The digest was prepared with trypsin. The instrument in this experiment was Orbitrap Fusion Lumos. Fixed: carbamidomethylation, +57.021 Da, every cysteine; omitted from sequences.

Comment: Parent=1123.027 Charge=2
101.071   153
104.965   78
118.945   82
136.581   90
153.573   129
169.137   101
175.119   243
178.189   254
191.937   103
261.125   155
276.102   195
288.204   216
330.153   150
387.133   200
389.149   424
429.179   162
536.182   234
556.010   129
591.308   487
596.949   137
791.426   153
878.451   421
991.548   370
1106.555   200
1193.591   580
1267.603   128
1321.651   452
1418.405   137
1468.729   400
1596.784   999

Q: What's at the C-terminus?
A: Residue: arginine (R).

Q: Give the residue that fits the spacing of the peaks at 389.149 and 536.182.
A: Delta = 147.033; match: methionine (M) with oxidation (residue mass 147.035).

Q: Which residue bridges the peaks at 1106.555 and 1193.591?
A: The match is serine (S): gap 87.036, residue mass 87.032.

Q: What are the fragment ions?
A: 1596.784 y15; 1193.591 y11; 591.308 y5; 1321.651 y12; 389.149 b3; 878.451 y8; 1468.729 y13; 991.548 y9; 175.119 y1; 536.182 b4; 288.204 y2; 1106.555 y10; 276.102 internal-QM[+15.9949]; 261.125 internal-M[+15.9949]L; 101.071 imm(Q); 791.426 y7

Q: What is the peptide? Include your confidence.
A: MEQM[+15.9949]LGAFQSDLSSISSEIR - 95%

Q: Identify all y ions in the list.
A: y1, y2, y5, y7, y8, y9, y10, y11, y12, y13 and y15.

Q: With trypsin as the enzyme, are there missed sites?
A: None were missed.

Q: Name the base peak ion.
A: Peak m/z 1596.784 -> y15: the last 15 residues (GAFQSDLSSISSEIR), charge 1+.

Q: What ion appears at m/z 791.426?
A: Ion: y7. m/z: 791.426. Corresponds to the last 7 residues (SISSEIR), charge 1+.